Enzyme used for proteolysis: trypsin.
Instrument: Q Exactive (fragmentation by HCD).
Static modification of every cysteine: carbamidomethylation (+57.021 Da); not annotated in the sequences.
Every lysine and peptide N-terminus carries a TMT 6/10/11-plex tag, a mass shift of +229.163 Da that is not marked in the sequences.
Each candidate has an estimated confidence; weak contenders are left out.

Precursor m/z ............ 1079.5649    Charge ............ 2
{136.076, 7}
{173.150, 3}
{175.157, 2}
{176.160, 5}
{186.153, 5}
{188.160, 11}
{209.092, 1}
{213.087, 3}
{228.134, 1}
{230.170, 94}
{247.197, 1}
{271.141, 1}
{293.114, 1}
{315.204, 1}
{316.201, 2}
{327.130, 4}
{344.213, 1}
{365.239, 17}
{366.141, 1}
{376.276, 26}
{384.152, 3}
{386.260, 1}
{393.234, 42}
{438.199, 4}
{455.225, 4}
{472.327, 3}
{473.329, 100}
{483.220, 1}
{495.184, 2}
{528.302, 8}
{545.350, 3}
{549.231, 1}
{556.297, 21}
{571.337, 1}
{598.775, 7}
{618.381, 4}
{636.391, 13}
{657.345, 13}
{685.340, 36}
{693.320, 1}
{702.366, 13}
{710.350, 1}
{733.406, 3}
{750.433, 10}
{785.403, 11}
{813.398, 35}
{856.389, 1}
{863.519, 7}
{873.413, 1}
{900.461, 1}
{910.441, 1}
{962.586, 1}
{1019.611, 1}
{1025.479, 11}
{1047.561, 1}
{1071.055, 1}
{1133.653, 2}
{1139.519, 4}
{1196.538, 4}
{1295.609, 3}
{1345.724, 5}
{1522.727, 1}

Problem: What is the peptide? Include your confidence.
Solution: YYEQPDNGVLNYPK, probability 0.99

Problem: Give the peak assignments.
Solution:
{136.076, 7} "imm. Y"
{173.150, 3} "unknown"
{175.157, 2} "unknown"
{176.160, 5} "unknown"
{186.153, 5} "unknown"
{188.160, 11} "unknown"
{209.092, 1} "unknown"
{213.087, 3} "internal PD"
{228.134, 1} "internal LN"
{230.170, 94} "intact tag"
{247.197, 1} "unknown"
{271.141, 1} "internal NGV"
{293.114, 1} "internal YE"
{315.204, 1} "unknown"
{316.201, 2} "unknown"
{327.130, 4} "internal PDN"
{344.213, 1} "unknown"
{365.239, 17} "a1"
{366.141, 1} "unknown"
{376.276, 26} "y1"
{384.152, 3} "internal PDNG"
{386.260, 1} "unknown"
{393.234, 42} "b1"
{438.199, 4} "unknown"
{455.225, 4} "unknown"
{472.327, 3} "unknown"
{473.329, 100} "y2"
{483.220, 1} "internal PDNGV"
{495.184, 2} "unknown"
{528.302, 8} "a2"
{545.350, 3} "unknown"
{549.231, 1} "unknown"
{556.297, 21} "b2"
{571.337, 1} "unknown"
{598.775, 7} "unknown"
{618.381, 4} "y3-H2O"
{636.391, 13} "y3"
{657.345, 13} "a3"
{685.340, 36} "b3"
{693.320, 1} "unknown"
{702.366, 13} "unknown"
{710.350, 1} "unknown"
{733.406, 3} "y4-NH3"
{750.433, 10} "y4"
{785.403, 11} "a4"
{813.398, 35} "b4"
{856.389, 1} "unknown"
{863.519, 7} "y5"
{873.413, 1} "unknown"
{900.461, 1} "unknown"
{910.441, 1} "unknown"
{962.586, 1} "y6"
{1019.611, 1} "y7"
{1025.479, 11} "b6"
{1047.561, 1} "unknown"
{1071.055, 1} "parent-NH3²⁺"
{1133.653, 2} "y8"
{1139.519, 4} "b7"
{1196.538, 4} "b8"
{1295.609, 3} "b9"
{1345.724, 5} "y10"
{1522.727, 1} "b11"